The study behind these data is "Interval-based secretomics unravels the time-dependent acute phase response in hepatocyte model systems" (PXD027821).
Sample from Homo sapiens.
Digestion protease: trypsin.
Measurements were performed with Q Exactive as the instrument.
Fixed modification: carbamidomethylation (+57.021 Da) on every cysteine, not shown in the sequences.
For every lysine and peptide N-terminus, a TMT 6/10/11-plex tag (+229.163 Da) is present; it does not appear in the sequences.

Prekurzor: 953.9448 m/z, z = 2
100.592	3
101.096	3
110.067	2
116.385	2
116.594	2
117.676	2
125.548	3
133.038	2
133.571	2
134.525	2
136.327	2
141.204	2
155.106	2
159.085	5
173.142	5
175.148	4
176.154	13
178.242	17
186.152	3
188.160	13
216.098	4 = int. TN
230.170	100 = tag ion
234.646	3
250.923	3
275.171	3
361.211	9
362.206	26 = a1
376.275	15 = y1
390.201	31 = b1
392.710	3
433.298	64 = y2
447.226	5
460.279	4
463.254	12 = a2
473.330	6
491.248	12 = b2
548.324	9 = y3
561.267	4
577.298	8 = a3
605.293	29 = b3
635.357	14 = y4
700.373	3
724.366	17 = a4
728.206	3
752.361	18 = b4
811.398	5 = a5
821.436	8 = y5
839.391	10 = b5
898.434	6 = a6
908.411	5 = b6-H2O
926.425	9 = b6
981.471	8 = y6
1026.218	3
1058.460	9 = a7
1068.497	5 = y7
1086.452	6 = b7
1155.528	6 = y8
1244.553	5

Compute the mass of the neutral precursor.
1905.875 Da, the result of (m/z minus 1.00728) times 2.

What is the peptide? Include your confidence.
#1 CTNFSSCWSDGK | confident

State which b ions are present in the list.
b1, b2, b3, b4, b5, b6 and b7.

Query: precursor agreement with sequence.
From the calculated m/z, 953.9450, an error of -0.2 ppm follows.